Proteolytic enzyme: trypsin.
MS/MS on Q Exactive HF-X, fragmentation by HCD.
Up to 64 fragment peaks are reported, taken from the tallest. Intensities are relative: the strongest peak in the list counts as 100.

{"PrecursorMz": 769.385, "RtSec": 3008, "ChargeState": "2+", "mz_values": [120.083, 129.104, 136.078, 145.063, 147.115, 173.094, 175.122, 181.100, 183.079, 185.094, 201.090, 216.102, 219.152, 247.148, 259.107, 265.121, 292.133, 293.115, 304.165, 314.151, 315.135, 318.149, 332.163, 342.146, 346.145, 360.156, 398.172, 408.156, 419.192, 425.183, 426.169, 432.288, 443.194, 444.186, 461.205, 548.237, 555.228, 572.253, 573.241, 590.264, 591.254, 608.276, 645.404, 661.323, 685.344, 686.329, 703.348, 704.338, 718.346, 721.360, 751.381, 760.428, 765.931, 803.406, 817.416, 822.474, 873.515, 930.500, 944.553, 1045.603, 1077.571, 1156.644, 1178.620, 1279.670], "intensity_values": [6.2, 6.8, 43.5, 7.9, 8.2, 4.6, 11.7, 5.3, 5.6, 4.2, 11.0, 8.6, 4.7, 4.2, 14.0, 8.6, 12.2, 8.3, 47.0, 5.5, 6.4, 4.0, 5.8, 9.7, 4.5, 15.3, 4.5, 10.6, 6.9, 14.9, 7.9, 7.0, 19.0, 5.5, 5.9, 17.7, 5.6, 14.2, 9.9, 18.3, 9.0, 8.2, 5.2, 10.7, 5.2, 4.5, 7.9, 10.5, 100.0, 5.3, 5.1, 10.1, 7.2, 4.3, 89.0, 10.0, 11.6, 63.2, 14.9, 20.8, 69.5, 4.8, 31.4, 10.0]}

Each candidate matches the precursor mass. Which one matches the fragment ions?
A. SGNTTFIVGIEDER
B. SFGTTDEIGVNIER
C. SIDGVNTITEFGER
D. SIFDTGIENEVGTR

Option A, SGNTTFIVGIEDER. Ion types: b and y; matched: 17 for A, 3 for B, 2 for C and 1 for D.

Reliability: probable, 90%
Peak identities:
175.12 → y(1)
304.17 → y(2)
419.19 → y(3)
548.24 → y(4)
661.32 → y(5)
718.35 → y(6)
817.42 → y(7)
930.50 → y(8)
1077.57 → y(9)
1178.62 → y(10)
1279.67 → y(11)
145.06 → b(2)
259.11 → b(3)
360.16 → b(4)
461.21 → b(5)
608.28 → b(6)
721.36 → b(7)
342.15 → b(4)-H2O
443.19 → b(5)-H2O
590.26 → b(6)-H2O
591.25 → b(6)-NH3
703.35 → b(7)-H2O
704.34 → b(7)-NH3
803.41 → b(8)-NH3
332.16 → a(4)
216.10 → internal NT
120.08 → imm F